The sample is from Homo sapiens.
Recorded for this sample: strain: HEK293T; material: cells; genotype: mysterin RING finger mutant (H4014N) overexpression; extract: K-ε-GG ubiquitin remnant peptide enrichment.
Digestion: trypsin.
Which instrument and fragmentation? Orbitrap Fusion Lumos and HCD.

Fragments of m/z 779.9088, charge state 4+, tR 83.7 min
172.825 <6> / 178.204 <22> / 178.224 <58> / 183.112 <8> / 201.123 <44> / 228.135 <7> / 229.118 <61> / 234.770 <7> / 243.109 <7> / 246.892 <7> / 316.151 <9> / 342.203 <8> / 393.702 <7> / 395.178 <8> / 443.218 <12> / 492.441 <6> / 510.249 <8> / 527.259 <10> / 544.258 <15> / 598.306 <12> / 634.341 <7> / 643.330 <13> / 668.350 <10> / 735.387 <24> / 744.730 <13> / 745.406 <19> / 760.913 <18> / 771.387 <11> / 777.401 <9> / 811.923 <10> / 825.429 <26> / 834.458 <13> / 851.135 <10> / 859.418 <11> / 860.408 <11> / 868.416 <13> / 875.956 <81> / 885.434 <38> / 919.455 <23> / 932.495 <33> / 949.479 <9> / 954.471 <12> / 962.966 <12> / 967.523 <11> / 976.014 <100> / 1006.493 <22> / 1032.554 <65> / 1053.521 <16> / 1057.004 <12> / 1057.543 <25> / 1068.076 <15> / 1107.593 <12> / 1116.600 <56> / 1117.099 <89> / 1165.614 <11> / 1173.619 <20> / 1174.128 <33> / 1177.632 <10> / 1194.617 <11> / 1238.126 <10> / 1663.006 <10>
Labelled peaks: y7 = 668.35; y9 = 1057.54; y10 = 1194.62; y13++ = 760.91; y14++ = 825.43; y15++ = 875.96; y16++ = 932.50; y17++ = 976.01; y18++ = 1032.55; y19++ = 1068.08; y20++ = 1116.60; y20+++ = 744.73; y21++ = 1173.62; b2 = 229.12; b3 = 342.20; b5 = 544.26; b6 = 643.33; b7 = 771.39; b8 = 885.43; b10 = 1053.52; y20-H2O++ = 1107.59; b8-NH3 = 868.42; a2 = 201.12; internal VQ = 228.14; internal QN = 243.11; internal LSD = 316.15; internal HFK(+114.04)A = 598.31; y20++ isotope = 1117.10; y21++ isotope = 1174.13
Proposed sequence: VELSDVQNPAISITENVLHFK(+114.04)AQGHGAK
Reliability: 98%
Modified residues: a diglycine remnant of ubiquitin on K21
Monoisotopic mass: 3115.6051 Da
Matched intensity: 67%
Bonds covered: 16 of 27
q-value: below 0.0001
Protein: Very-long-chain (3R)-3-hydroxyacyl-CoA dehydratase 3 (HACD3, Q9P035)
Position in protein: 23-50
Protein's organism: Homo sapiens
Residues whose order the peaks leave open: V1-E2, S4-D5, N16-L18, F20-K21, A22-K28